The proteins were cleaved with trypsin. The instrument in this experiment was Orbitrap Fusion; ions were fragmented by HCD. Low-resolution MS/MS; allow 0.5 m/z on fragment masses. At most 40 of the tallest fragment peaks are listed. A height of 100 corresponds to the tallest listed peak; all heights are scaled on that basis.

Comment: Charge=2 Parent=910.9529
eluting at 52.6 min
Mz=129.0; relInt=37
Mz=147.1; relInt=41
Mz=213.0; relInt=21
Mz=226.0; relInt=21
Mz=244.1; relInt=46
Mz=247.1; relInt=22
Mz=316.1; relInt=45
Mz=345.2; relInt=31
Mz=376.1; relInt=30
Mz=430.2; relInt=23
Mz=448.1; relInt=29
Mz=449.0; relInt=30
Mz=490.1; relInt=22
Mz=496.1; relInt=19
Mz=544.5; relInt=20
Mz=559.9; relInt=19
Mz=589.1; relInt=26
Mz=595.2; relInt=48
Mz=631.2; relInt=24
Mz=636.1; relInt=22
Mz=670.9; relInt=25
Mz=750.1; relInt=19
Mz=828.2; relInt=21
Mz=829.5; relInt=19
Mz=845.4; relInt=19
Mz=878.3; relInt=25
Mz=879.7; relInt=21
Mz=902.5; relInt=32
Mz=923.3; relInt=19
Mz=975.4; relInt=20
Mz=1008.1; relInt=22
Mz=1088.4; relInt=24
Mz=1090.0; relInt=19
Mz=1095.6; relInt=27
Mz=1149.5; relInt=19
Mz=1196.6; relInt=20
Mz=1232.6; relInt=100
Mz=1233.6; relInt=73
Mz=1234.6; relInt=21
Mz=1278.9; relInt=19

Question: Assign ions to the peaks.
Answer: 147.1 is y1 +K, 1088.4 is y9, 1232.6 is y11 +GS, 845.4 is y15++, 247.1 is b2 +MD, 376.1 is b3 +E, 490.1 is b4 +N, 589.1 is b5 +V, 129.0 is y1-H2O, 828.2 is b8-H2O, 975.4 is y8 or b9, 1233.6 is y11 iso1

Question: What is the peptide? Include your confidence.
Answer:
* MDENVGSLETVEELKK (confidence 0.99)

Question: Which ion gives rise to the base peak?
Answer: The signal at m/z 1232.6 is annotated y11: the last 11 residues (GSLETVEELKK), charge 1+.

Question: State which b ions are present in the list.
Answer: b2, b3, b4 and b5.